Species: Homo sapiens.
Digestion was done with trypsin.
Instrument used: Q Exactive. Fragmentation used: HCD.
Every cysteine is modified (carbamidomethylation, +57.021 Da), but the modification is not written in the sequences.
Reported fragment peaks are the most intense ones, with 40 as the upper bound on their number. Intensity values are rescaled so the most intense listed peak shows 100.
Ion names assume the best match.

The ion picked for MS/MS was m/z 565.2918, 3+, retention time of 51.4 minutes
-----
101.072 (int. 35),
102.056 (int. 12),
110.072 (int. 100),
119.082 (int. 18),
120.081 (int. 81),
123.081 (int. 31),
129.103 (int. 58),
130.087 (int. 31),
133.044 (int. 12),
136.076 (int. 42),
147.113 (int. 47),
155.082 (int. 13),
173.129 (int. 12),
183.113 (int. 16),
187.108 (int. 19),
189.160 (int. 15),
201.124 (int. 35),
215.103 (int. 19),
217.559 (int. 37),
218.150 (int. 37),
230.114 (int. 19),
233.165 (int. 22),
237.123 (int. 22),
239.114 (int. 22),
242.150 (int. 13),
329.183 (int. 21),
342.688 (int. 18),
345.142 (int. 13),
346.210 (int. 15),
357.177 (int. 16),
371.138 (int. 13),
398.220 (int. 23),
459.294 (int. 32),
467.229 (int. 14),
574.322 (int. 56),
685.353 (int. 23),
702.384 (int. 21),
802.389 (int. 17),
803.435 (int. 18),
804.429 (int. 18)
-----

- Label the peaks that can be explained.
  147.113 (y1+) | 218.150 (y2+) | 346.210 (y3+) | 459.294 (y4+) | 574.322 (y5+) | 702.384 (y6+) | 803.435 (y7+) | 398.220 (b3+) | 129.103 (y1-H2O+) | 130.087 (y1-NH3+) | 201.124 (y2-NH3+) | 329.183 (y3-NH3+) | 685.353 (y6-NH3+) | 342.688 (y6-H2O++) | 802.389 (b7-H2O+) | 233.165 (a2+) | 230.114 (int(TQ)) | 239.114 (int(HT)) | 242.150 (int(LQ)) | 345.142 (int(TQD)) | 357.177 (int(QDL)) | 101.072 (immonium Q) | 110.072 (immonium H) | 120.081 (immonium F) | 136.076 (immonium Y)

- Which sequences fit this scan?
  FLHTYSAATQDLQAK
How sure: firm, 99%

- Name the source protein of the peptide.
  GPI ethanolamine phosphate transferase 3, catalytic subunit (PIGO, Q8TEQ8), residues 377 to 391.